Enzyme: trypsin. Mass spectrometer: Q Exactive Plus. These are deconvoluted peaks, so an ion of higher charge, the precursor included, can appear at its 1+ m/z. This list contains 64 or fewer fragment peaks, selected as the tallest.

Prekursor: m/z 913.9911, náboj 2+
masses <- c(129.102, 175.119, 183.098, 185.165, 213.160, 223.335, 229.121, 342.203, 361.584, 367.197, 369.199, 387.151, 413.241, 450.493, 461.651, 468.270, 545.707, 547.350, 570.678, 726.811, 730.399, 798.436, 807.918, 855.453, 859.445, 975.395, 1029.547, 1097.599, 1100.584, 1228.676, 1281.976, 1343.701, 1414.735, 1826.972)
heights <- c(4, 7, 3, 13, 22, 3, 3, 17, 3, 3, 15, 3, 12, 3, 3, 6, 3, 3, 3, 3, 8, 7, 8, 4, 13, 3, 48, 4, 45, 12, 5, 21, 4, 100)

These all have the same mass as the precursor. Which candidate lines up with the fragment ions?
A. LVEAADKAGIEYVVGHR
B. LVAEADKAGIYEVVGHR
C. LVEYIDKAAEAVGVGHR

A, which is LVEAADKAGIEYVVGHR. Matches among the b and y ions: 17 for A, 14 for B and 6 for C.

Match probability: 0.99
Peak identities: precursor (1826.97), y9 (1029.55), y10 (1100.58), b2 (213.16), y12 (1343.70), b3 (342.20), y3 (369.20), y7 (859.45), a2 (185.17), y11 (1228.68), b4 (413.24), y6 (730.40), y15^2 (807.92), y1 (175.12), b8 (798.44), y4 (468.27), b9 (855.45), y13 (1414.74), b11 (1097.60), EAAD internal (387.15)